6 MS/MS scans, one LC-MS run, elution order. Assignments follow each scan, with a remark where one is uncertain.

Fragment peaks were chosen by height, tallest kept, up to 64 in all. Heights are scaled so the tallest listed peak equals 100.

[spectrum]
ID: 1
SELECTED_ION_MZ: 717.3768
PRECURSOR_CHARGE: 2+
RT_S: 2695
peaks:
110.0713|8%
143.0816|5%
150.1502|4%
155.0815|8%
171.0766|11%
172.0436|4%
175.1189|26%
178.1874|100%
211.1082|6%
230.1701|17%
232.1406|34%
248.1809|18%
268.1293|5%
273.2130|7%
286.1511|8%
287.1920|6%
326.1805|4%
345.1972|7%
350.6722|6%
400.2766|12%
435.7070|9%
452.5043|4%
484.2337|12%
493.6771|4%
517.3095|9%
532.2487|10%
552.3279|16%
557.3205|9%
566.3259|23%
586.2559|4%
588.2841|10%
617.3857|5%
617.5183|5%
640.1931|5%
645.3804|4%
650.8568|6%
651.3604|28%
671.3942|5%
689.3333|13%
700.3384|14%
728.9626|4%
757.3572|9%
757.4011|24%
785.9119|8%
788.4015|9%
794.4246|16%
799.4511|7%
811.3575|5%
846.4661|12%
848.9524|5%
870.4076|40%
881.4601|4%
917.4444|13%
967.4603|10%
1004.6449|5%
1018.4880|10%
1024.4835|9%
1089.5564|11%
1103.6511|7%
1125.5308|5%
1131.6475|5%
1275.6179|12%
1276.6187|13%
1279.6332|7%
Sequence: [+229.1629]-DQN[+0.9840]TVETLQR 0.85; [+229.1629]-DQ[+0.9840]NTVETLQR 0.10
Modified residues: a TMT 6/10/11-plex tag on the N-terminus and deamidation on N3; Calculated mass: 1432.7361 Da; Error: +2.1 ppm; Protein match: Spectrin beta chain, non-erythrocytic 1 (SPTBN1, Q01082); Organism: Homo sapiens
Identified fragments for the first candidate:
ion	m/z
y1	175.12
y4	517.31
y7	846.47
y9	1089.56
b1	345.20
b3	588.28
b4	689.33
b5	788.40
b6	917.44
b7	1018.49
y2-NH3	286.15
whole tag	230.17

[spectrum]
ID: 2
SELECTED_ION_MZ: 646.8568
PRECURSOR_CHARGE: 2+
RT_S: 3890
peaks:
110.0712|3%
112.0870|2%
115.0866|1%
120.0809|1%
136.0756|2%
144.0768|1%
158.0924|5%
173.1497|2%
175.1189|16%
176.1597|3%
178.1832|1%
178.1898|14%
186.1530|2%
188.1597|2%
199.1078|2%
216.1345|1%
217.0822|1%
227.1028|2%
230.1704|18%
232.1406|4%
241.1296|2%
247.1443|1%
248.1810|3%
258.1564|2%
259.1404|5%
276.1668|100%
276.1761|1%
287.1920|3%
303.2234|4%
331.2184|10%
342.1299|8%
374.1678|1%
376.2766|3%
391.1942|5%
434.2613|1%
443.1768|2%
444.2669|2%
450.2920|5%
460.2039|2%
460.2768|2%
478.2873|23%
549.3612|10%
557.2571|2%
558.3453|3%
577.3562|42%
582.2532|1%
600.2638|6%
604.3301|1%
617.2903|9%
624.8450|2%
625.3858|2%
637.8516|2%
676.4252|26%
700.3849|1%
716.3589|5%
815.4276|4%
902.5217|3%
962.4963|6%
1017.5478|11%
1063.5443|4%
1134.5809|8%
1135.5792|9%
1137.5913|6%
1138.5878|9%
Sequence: [+229.1629]-TFVVPEDTR 0.99
Modified residues: a TMT 6/10/11-plex tag on the N-terminus; Calculated mass: 1291.6975 Da; Error: +1.2 ppm; Protein match: Cadherin-5 (CDH5, P33151); Organism: Homo sapiens; Termini: one end was not made by the enzyme
Identified fragments:
ion	m/z
y1	175.12
y2	276.17
y3	391.19
y5	617.29
y6	716.36
y7	815.43
y8	962.50
b1	331.22
b2	478.29
b3	577.36
b4	676.43
b6	902.52
b7	1017.55
y1-NH3	158.09
y2-H2O	258.16
y2-NH3	259.14
y3-NH3	374.17
y5-NH3	600.26
b2-H2O	460.28
a1	303.22
a2	450.29
a3	549.36
precursor-H2O^2	637.85
int. PE-CO	199.11
int. DT	217.08
int. PE	227.10
int. FV	247.14
int. PED	342.13
int. PEDT	443.18
Imm-R-NH3	112.09
Imm-F	120.08
whole tag	230.17

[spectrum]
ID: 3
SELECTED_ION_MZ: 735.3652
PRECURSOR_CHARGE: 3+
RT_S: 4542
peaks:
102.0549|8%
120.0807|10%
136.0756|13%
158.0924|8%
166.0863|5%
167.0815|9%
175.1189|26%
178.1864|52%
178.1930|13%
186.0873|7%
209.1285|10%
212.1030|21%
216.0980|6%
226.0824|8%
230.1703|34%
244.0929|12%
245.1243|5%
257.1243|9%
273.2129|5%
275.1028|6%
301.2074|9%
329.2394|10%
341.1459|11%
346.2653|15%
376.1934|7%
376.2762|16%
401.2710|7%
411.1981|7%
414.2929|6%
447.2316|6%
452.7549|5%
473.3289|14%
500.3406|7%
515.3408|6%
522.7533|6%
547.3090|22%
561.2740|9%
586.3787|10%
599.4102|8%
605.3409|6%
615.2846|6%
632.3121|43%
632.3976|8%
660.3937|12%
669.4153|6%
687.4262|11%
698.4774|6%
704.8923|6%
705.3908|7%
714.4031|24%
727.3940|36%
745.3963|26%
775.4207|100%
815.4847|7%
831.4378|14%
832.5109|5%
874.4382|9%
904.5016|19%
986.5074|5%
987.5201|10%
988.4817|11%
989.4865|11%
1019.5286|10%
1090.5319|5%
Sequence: [+229.1629]-VW[+31.9898]LDPNETNEIANANSR 0.90
Modified residues: a TMT 6/10/11-plex tag on the N-terminus and dioxidation on W2; Calculated mass: 2203.0708 Da; Error: +1.3 ppm; Protein match: Large ribosomal subunit protein eL19 (RPL19, P84098); Organism: Homo sapiens
Identified fragments:
ion	m/z
y1	175.12
y3	376.19
y4	447.23
y5	561.27
y6	632.31
y7	745.40
y8	874.44
y9	988.48
b1	329.24
b2	547.31
b3	660.39
b4	775.42
b6	986.51
y1-NH3	158.09
y2-NH3	245.12
y6-NH3	615.28
a3	632.40
int. AN	186.09
int. PN	212.10
int. TN	216.10
int. NE-H2O	226.08
int. NE	244.09
int. ANA	257.12
int. PNE	341.15
Imm-E	102.05
whole tag	230.17
y9+i	989.49

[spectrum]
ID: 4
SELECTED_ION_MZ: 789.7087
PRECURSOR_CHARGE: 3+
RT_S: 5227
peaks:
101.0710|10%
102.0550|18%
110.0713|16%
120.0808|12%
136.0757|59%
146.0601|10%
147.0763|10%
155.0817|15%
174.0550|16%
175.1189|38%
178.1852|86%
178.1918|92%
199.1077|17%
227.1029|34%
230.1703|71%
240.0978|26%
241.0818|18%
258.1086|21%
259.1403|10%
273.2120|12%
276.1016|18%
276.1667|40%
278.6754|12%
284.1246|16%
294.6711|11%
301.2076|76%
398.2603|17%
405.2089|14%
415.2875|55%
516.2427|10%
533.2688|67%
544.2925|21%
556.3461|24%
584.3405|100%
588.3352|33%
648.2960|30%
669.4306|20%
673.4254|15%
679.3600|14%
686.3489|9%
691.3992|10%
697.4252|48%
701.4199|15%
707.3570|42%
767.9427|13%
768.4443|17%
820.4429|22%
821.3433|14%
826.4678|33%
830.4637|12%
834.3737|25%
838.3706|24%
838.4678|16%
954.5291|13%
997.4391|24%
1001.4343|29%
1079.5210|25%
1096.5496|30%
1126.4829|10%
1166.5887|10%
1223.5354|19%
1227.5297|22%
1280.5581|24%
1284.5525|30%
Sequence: [+229.1629]-APWIEQEGPEYW[+3.9949]DQETR 0.75; anything else 0.25
Identified fragments:
ion	m/z
y1	175.12
y2	276.17
y3	405.21
y4	533.27
y5	648.30
y6	838.37
y7	1001.43
y9	1227.53
y10	1284.55
b1	301.21
b2	398.26
b3	584.34
b4	697.43
b5	826.47
b6	954.53
y2-NH3	259.14
y4-NH3	516.24
y6-NH3	821.34
a1	273.21
a3	556.35
a4	669.43
int. GP	155.08
int. PE-CO	199.11
int. PE	227.10
int. EQ-H2O	240.10
int. EQ	258.11
int. EGP	284.12
Imm-Q	101.07
Imm-E	102.06
Imm-Y	136.08
whole tag	230.17

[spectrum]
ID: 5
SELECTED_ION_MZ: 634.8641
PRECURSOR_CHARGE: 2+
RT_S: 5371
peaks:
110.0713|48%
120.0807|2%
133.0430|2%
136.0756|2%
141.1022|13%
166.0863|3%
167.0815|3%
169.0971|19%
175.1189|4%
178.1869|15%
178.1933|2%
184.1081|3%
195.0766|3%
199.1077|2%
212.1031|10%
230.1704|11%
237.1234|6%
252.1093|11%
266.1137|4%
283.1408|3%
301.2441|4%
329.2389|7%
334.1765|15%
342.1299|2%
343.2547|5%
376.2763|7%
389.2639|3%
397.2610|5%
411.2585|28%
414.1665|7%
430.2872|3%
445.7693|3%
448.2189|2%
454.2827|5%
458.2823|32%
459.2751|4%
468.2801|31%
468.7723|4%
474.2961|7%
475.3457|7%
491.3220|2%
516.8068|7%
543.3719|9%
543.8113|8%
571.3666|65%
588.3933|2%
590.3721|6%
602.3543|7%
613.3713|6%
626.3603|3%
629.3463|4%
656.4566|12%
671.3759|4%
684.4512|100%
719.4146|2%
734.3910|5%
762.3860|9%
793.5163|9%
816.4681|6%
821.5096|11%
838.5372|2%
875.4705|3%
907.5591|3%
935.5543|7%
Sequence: [+229.1629]-VELLHNPAF 0.99
Modified residues: a TMT 6/10/11-plex tag on the N-terminus; Calculated mass: 1267.7128 Da; Error: +0.7 ppm; Protein match: Complement C3 (C3, P01024); Organism: Homo sapiens; Termini: one end was not made by the enzyme
Identified fragments:
ion	m/z
y1	166.09
y2	237.12
y3	334.18
y4	448.22
b1	329.24
b2	458.28
b3	571.37
b4	684.45
b5	821.51
b5^2	411.26
b6	935.55
b6^2	468.28
b7^2	516.81
b6-H2O^2	459.28
b8-NH3^2	543.81
a1	301.24
a2	430.29
a3	543.37
a4	656.46
a5	793.52
a6	907.56
int. PA-CO	141.10
int. PA	169.10
int. NP-CO	184.11
int. NP	212.10
int. HN	252.11
int. NPA	283.14
Imm-H	110.07
Imm-F	120.08
whole tag	230.17

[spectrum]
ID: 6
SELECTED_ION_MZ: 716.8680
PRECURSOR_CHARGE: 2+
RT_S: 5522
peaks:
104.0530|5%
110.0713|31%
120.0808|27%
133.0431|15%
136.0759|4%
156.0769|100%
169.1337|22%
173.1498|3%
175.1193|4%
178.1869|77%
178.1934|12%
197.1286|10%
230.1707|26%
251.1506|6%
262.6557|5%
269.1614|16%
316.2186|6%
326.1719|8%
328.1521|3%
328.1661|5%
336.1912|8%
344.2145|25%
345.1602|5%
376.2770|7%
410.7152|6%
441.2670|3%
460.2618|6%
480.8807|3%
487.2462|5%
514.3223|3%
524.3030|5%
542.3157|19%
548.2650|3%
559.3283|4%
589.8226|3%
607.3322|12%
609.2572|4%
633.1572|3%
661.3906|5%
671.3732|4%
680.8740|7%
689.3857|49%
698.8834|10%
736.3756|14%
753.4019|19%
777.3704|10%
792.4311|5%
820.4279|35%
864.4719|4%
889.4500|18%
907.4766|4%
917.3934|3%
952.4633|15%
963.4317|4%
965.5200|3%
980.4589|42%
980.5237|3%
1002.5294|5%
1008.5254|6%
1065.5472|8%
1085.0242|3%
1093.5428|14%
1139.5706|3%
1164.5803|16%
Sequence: [+229.1629]-NPTFMC[+57.0215]LALH 0.99
Modified residues: a TMT 6/10/11-plex tag on the N-terminus and carbamidomethylation on C6; Calculated mass: 1431.7206 Da; Error: +0.6 ppm; Protein match: AP-2 complex subunit alpha-1 (AP2A1, O95782); Organism: Homo sapiens; Termini: one end was not made by the enzyme
Identified fragments:
ion	m/z
y1	156.08
y2	269.16
b1	344.21
b2	441.27
b3	542.32
b4	689.39
b5	820.43
b6	980.46
b7	1093.54
b8	1164.58
y2-H2O	251.15
b3-H2O	524.30
b4-H2O	671.37
b6-NH3	963.43
a1	316.22
a3	514.32
a4	661.39
a5	792.43
a6	952.46
a7	1065.55
int. C[+57.0215]LA	345.16
Imm-M	104.05
Imm-H	110.07
Imm-F	120.08
Imm-C(cam)	133.04
whole tag	230.17

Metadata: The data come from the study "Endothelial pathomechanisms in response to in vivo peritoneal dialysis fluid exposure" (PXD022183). The sample was taken from Homo sapiens. Proteins were proteolysed with trypsin. Which instrument and fragmentation? Q Exactive and HCD.